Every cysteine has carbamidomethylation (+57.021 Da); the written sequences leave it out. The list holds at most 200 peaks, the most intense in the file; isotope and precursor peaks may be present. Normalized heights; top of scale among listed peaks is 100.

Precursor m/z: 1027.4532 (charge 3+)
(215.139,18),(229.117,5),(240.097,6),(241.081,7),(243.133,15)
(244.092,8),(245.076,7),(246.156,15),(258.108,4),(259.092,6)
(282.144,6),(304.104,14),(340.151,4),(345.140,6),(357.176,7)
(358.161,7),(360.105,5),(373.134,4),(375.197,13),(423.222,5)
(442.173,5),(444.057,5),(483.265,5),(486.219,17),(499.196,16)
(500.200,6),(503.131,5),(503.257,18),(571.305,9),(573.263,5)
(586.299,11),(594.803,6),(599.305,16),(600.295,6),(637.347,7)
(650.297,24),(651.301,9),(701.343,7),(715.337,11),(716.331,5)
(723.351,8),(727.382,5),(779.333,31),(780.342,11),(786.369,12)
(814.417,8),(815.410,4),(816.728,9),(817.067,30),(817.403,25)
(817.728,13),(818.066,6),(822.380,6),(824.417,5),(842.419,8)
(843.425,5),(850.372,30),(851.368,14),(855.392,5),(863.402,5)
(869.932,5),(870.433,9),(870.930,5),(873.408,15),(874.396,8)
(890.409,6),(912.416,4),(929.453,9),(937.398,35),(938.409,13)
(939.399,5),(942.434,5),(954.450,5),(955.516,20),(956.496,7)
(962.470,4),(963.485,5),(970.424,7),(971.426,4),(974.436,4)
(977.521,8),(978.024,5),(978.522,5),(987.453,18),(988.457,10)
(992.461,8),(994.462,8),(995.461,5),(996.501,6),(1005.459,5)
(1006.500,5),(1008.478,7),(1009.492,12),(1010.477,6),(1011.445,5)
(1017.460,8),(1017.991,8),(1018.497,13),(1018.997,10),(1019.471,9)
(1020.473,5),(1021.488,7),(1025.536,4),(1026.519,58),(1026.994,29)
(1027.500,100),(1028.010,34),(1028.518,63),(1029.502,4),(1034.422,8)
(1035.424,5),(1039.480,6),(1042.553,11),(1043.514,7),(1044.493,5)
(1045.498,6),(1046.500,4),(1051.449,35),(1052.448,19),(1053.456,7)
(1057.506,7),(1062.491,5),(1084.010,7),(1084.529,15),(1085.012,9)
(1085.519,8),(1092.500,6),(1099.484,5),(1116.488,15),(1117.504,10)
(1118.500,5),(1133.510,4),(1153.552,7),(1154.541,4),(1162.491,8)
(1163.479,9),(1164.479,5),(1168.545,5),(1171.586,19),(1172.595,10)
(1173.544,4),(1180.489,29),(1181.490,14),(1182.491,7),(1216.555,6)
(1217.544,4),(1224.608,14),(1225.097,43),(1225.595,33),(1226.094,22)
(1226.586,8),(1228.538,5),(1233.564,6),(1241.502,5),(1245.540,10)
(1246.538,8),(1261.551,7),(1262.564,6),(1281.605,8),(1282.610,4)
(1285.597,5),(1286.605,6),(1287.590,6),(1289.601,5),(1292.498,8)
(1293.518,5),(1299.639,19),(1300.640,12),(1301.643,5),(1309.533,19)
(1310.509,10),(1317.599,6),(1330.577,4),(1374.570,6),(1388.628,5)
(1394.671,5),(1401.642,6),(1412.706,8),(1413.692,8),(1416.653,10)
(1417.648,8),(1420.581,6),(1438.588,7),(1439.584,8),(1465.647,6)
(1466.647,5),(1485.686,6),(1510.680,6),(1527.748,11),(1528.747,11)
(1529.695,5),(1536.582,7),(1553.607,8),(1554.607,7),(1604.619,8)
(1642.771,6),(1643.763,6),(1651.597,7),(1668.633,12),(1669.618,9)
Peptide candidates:
* LEDQIKDLSEQLDDEEENSAEM(+15.99)QEAR: almost certain
Molecular formula: C123H198N34O56S
Monoisotopic mass: 3079.3412 Da
Precursor mass error: -1.1 ppm
Share of listed intensity explained: 43%
Residues whose order the peaks leave open: L1-E2, K6-D7, A25-R26
Fragment assignments:
* 246.156 = y2
* 375.197 = y3
* 503.257 = y4
* 650.297 = y5
* 779.333 = y6
* 850.372 = y7
* 937.398 = y8
* 1051.449 = y9
* 1180.489 = y10
* 1309.533 = y11
* 1438.588 = y12
* 1553.607 = y13
* 1668.633 = y14
* 243.133 = b2
* 358.161 = b3
* 486.219 = b4
* 599.305 = b5
* 842.419 = b7
* 955.516 = b8
* 1042.553 = b9
* 1171.586 = b10
* 586.299 = b10++
* 1299.639 = b11
* 1412.706 = b12
* 1527.748 = b13
* 1642.771 = b14
* 715.337 = y6-CH4SO
* 786.369 = y7-CH4SO
* 873.408 = y8-CH4SO
* 987.453 = y9-CH4SO
* 1034.422 = y9-NH3
* 1116.488 = y10-CH4SO
* 1162.491 = y10-H2O
* 1163.479 = y10-NH3
* 1245.540 = y11-CH4SO
* 1292.498 = y11-NH3
* 1374.570 = y12-CH4SO
* 1420.581 = y12-H2O
* 1536.582 = y13-NH3
* 1651.597 = y14-NH3
* 340.151 = b3-H2O
* 824.417 = b7-H2O
* 1154.541 = b10-NH3
* 942.434 = b16-NH3++
* 215.139 = a2
* 571.305 = a5
* 229.117 = internal-DL
* 240.097 = internal-EQ-H2O
* 241.081 = internal-EE-H2O
* 244.092 = internal-DQ
* 245.076 = internal-ED
* 258.108 = internal-EQ
* 259.092 = internal-EE
* 345.140 = internal-SEQ
* 357.176 = internal-DQI
* 360.105 = internal-DDE
* 373.134 = internal-EDQ
* 651.301 = y5 isotope
* 780.342 = y6 isotope
* 843.425 = b7 isotope
* 851.368 = y7 isotope
* 938.409 = y8 isotope
* 988.457 = y9-CH4SO isotope
* 1035.424 = y9-NH3 isotope
* 1052.448 = y9 isotope
* 1053.456 = y9 2nd isotope
* 1164.479 = y10-NH3 isotope
* 1172.595 = b10 isotope
* 1181.490 = y10 isotope
* 1182.491 = y10 2nd isotope
* 1246.538 = y11-CH4SO isotope
* 1300.640 = b11 isotope
* 1301.643 = b11 2nd isotope
* 1439.584 = y12 isotope
* 1528.747 = b13 isotope
* 1554.607 = y13 isotope
* 1643.763 = b14 isotope

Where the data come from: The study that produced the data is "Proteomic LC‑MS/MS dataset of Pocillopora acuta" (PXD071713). The sample was prepared from Pocillopora acuta. The study asks which coral proteins change at the onset of metamorphosis, from swimming planula to the metamorphosis-committed settler (stage 4). Pools of larvae from distinct brooding Pocillopora acuta parent colonies were sampled at both stages to consider maternal carry-over effects. Recorded for this sample: material: whole larvae (pool of 10); time: stage 4 settler. Proteins were proteolysed with trypsin. Recorded with HCD fragmentation (instrument: Q Exactive HF).